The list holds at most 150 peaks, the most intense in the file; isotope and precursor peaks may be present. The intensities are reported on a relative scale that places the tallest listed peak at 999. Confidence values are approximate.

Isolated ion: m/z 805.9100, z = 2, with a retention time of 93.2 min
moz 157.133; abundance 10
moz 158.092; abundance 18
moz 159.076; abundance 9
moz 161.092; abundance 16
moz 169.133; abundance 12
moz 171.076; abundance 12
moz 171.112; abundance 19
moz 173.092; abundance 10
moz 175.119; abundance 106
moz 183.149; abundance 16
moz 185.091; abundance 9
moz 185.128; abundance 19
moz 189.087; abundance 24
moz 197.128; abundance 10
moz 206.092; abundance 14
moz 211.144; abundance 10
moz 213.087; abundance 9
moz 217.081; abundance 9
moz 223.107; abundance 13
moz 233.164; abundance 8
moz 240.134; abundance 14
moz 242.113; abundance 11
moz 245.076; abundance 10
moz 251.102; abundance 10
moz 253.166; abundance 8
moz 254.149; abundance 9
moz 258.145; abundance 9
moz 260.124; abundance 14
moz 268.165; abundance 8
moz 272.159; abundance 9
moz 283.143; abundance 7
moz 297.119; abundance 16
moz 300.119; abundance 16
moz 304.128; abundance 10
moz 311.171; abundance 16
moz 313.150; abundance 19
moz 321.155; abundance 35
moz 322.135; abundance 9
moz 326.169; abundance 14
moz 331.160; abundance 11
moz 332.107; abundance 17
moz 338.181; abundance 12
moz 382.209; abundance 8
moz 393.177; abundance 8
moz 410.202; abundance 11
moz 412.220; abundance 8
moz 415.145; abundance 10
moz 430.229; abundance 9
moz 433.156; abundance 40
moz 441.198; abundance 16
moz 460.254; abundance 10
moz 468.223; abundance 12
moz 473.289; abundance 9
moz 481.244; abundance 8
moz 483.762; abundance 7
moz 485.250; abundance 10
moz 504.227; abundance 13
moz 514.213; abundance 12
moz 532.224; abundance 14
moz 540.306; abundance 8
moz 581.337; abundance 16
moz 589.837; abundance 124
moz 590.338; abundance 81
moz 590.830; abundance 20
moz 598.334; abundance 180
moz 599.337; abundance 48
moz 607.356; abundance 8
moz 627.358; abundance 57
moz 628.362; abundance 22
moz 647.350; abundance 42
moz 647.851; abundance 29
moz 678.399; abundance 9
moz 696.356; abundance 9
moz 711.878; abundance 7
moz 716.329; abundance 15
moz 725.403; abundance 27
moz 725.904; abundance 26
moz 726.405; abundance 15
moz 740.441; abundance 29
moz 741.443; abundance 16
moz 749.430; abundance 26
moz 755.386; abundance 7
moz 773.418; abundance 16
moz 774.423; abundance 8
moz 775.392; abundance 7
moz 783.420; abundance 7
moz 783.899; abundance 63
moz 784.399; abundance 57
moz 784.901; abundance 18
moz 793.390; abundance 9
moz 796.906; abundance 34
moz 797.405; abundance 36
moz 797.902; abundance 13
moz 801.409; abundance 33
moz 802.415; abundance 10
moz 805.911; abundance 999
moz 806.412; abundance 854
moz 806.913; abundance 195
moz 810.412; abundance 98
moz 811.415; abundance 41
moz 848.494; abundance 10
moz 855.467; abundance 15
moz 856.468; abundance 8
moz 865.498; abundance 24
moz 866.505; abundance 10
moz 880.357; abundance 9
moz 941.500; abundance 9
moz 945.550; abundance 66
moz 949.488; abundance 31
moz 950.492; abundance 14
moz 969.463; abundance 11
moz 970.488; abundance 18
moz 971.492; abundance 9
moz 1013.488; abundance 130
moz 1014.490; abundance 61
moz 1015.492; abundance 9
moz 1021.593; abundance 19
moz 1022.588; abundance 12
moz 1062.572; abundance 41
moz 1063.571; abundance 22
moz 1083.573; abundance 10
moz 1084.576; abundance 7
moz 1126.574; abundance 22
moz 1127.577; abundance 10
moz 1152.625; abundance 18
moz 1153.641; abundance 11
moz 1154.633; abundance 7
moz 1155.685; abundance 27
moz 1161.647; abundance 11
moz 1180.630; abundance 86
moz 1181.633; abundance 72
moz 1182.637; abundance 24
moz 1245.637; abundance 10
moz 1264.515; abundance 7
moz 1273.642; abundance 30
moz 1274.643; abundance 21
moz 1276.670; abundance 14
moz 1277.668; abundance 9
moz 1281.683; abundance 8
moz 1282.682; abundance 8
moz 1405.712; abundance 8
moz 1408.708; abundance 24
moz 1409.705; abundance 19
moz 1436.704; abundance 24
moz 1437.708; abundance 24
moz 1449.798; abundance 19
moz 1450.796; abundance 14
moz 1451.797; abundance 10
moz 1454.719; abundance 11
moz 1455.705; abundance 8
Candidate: TSEDVLRPDLFYR - very high
Calculated monoisotopic mass: 1609.8100 Da | Precursor mass error: -2.8 ppm | Matched intensity: 73% | Bonds covered: 11 of 12 | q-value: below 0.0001 | From protein: C4-dicarboxylate transport transcriptional regulatory protein DctD (dctD-1, Q5LS76) | Position in protein: 280-292 | Residues the ladder does not order: P8-D9
Fragment ions: 158.092 y1-NH3, 161.092 a2, 171.076 b2-H2O, 175.119 y1, 185.091 int(PD-CO), 189.087 b2, 213.087 int(PD), 217.081 int(SE), 245.076 int(ED), 300.119 b3-H2O, 321.155 y2-NH3, 326.169 int(PDL), 332.107 int(SED), 338.181 y2, 415.145 b4-H2O, 433.156 b4, 468.223 y3-NH3, 483.762 y7(2+), 485.250 y3, 504.227 a5, 514.213 b5-H2O, 532.224 b5, 540.306 y8(2+), 589.837 y9(2+), 590.338 y9(2+) 13C, 598.334 y4, 599.337 y4 13C, 647.350 y10(2+), 647.851 y10(2+) 13C, 711.878 y11(2+), 755.386 y12(2+), 773.418 a7, 774.423 a7 13C, 793.390 y6-NH3, 796.906 precursor-H2O(2+), 797.405 precursor-H2O(2+) 13C, 797.902 precursor-H2O(2+) 13C2, 801.409 b7, 802.415 b7 13C, 805.911 precursor(2+), 806.412 precursor(2+) 13C, 806.913 precursor(2+) 13C2, 810.412 y6, 811.415 y6 13C, 949.488 y7-NH3, 950.492 y7-NH3 13C, 1013.488 b9, 1014.490 b9 13C, 1015.492 b9 13C2, 1062.572 y8-NH3, 1063.571 y8-NH3 13C, 1126.574 b10, 1127.577 b10 13C, 1161.647 y9-NH3, 1245.637 a11, 1273.642 b11, 1274.643 b11 13C, 1276.670 y10-NH3, 1277.668 y10-NH3 13C, 1405.712 y11-NH3, 1408.708 a12, 1409.705 a12 13C, 1436.704 b12, 1437.708 b12 13C
Apparently also in the isolation window: IASYATAGLDPSIMGVGPIHASRK, charge 3, m/z 804.76; its peaks: 185.128 b2, 272.159 b3, 865.498 y8, 1021.593 y10, 1152.625 y11, 1449.798 y14

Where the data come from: The study covers Alteromonas macleodii and Ruegeria pomeroyi DSS-3. Recorded for this sample: strain: DSS-3; material: cells; medium: glucose + acetate. Protease used: trypsin. Source instrument: Orbitrap Fusion.